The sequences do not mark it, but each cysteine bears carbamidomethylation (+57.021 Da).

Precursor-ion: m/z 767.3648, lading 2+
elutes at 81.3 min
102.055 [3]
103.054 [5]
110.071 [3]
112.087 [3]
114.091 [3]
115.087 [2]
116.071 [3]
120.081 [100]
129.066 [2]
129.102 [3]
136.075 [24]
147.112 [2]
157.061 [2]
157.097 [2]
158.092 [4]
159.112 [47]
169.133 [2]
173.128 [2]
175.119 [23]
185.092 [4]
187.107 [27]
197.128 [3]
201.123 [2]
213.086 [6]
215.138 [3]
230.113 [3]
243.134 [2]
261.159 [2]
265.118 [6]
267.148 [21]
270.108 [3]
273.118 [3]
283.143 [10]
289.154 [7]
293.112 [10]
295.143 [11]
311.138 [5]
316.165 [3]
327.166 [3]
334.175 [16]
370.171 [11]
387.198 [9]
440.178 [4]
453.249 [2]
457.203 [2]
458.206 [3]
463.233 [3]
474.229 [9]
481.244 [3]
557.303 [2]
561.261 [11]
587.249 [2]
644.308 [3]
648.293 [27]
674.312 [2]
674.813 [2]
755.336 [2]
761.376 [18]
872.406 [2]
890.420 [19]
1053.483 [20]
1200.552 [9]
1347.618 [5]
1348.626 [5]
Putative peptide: SVFFYEISSSPDR
ID confidence: 99%
Formula: C70H100N16O23
Matched intensity: 91%
Termini: one end was not made by the enzyme
Order taken from the database: S1-V2, P11-D12
Fragment matches: 102.06 (immonium E) | 112.09 (immonium R-17) | 120.08 (immonium F) | 136.08 (immonium Y) | 157.10 (internal SP-28) | 158.09 (y1-17) | 159.11 (a2) | 173.13 (internal IS-28) | 175.12 (y1) | 185.09 (internal SP) | 187.11 (b2) | 201.12 (internal IS) | 213.09 (internal PD) | 215.14 (internal EI-28) | 243.13 (internal EI) | 265.12 (internal YE-28) | 267.15 (internal FF-28) | 273.12 (y2-17) | 283.14 (internal FY-28) | 293.11 (internal YE) | 295.14 (internal FF) | 311.14 (internal FY) | 316.17 (b3-18) | 334.18 (b3) | 370.17 (y3-17) | 387.20 (y3) | 440.18 (internal FYE) | 453.25 (a4) | 457.20 (y4-17) | 458.21 (internal FFY) | 463.23 (b4-18) | 474.23 (y4) | 481.24 (b4) | 561.26 (y5) | 587.25 (internal FFYE) | 644.31 (b5) | 648.29 (y6) | 674.31 (y11^2+) | 674.81 (y11^2+ M+1) | 755.34 (b6-18) | 761.38 (y7) | 872.41 (y8-18) | 890.42 (y8) | 1053.48 (y9) | 1200.55 (y10) | 1347.62 (y11) | 1348.63 (y11 M+1)

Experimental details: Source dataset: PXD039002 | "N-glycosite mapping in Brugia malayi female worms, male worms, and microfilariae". The sample was taken from Brugia malayi. Sample details: material: microfilariae; time: microfilariae; treatment: PNGase F deglycosylation in 18O water; extract: total tryptic peptides (no enrichment). The proteins had been digested by trypsin. Fragmentation was carried out by HCD, with Q Exactive as the instrument.